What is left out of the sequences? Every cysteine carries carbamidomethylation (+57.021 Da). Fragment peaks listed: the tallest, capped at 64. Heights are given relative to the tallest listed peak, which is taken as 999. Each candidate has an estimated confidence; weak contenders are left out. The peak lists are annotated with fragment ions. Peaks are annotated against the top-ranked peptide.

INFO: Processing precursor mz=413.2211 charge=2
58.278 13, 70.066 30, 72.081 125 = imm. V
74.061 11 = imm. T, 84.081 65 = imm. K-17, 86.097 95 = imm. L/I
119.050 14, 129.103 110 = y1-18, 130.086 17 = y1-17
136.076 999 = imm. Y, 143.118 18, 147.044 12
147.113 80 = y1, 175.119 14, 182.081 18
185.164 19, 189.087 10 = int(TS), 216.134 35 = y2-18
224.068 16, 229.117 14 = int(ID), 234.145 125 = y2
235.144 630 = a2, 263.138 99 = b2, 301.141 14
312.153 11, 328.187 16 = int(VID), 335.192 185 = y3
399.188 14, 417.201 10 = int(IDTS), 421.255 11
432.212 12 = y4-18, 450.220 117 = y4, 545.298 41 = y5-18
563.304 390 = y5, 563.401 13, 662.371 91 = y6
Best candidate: YVIDTSK
Conf.: 99%
Modified residues: none
Elemental formula: C37H60N8O13
Monoisotopic mass: 824.4280 Da
Intensity explained: 94%
Bonds covered: 6 of 6
Source protein: alcohol dehydrogenase (BJF96_g4110, A0A2J8CIU0)
Species: Verticillium dahliae
Residues whose order the peaks leave open: none

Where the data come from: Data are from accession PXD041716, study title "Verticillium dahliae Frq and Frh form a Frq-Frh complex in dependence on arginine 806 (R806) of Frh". The sample was prepared from Verticillium dahliae JR2. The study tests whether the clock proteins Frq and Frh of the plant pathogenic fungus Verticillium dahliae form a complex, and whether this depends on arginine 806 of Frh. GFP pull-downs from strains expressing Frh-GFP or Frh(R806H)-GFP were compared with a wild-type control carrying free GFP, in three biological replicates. Conditions of this sample: strain: JR2; material: mycelium; medium: simulated xylem medium; time: 2 days; extract: GFP pull-down eluate. Digestion of the proteins employed trypsin. Measured on Q Exactive HF. Fragment m/z values are singly charged equivalents where a charge could be assigned, and as recorded otherwise.